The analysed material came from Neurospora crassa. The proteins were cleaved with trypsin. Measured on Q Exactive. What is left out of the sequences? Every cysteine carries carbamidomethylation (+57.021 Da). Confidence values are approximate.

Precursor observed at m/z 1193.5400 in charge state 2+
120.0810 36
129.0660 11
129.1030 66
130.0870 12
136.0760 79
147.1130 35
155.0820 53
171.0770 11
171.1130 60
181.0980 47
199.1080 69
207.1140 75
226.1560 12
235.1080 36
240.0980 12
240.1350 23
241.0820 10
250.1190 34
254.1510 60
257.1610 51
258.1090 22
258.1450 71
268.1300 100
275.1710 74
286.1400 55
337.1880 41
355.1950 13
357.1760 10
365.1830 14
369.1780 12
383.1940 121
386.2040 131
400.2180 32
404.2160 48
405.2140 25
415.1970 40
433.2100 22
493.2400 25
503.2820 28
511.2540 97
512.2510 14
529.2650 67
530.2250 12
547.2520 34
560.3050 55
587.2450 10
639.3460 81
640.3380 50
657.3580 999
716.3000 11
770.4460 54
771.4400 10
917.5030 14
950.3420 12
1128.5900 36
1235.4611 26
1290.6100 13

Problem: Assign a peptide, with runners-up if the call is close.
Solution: AYPTSFNGEEEEDFIPGVEQK
Reliability: 99%

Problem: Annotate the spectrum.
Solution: imm F 120.0810; y1-H2O 129.1030; y1-NH3 130.0870; imm Y 136.0760; y1 147.1130; int PG 155.0820; int PT-CO 171.1130; int PT-H2O 181.0980; int PT 199.1080; a2 207.1140; b2 235.1080; int EQ-H2O 240.0980; int PGV 254.1510; y2-H2O 257.1610; int EQ 258.1090; y2-NH3 258.1450; int PTS-H2O 268.1300; y2 275.1710; int PTS 286.1400; int VEQ 357.1760; int PGVE 383.1940; y3-H2O 386.2040; y3 404.2160; a4 405.2140; b4-H2O 415.1970; b4 433.2100; y4 503.2820; int PGVEQ 511.2540; int PTSFN 547.2520; y5 560.3050; y6-H2O 639.3460; y6-NH3 640.3380; y6 657.3580; y7 770.4460; y8 917.5030; y11 1290.6100

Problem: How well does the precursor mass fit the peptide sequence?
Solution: Expected m/z 1193.5397; deviation +0.2 ppm.

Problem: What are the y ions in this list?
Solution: y1, y2, y3, y4, y5, y6, y7, y8 and y11.

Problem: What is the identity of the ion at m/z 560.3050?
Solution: The ion y5 accounts for m/z 560.3050: the last 5 residues (GVEQK), charge 1+.